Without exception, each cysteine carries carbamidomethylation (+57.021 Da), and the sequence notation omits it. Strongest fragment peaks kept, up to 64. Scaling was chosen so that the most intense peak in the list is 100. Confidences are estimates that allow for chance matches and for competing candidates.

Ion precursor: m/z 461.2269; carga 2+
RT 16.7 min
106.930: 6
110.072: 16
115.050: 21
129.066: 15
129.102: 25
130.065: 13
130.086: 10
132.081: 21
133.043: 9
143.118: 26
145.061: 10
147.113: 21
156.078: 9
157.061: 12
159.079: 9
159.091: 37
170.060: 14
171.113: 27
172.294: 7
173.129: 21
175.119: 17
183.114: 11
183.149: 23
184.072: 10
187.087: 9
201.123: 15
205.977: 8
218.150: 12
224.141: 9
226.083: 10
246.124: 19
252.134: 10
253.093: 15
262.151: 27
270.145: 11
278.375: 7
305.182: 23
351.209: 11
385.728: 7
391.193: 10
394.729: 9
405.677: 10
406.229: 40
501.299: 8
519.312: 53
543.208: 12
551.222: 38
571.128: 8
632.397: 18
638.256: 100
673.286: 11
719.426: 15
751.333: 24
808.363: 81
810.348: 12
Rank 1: LGLSCESR
Confidence in the match: almost certain, 99%
PTMs: only the fixed ones
Monoisotopic mass: 920.4386 Da
Precursor error: +0.7 ppm
Intensity explained: 32%
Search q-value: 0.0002
Neutral mass: 920.439 Da
Fragment ions: 133.043 imm. C(cam), 143.118 a2, 171.113 b2, 175.119 y1, 262.151 y2, 391.193 y3, 551.222 y4, 638.256 y5, 808.363 y7

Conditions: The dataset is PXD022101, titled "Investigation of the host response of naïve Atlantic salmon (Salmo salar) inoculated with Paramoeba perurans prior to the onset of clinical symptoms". The sample comes from Salmo salar. Experimental condition: material: blood serum. Protein cleavage by trypsin. Fragment spectra were generated by HCD and measured on Q Exactive.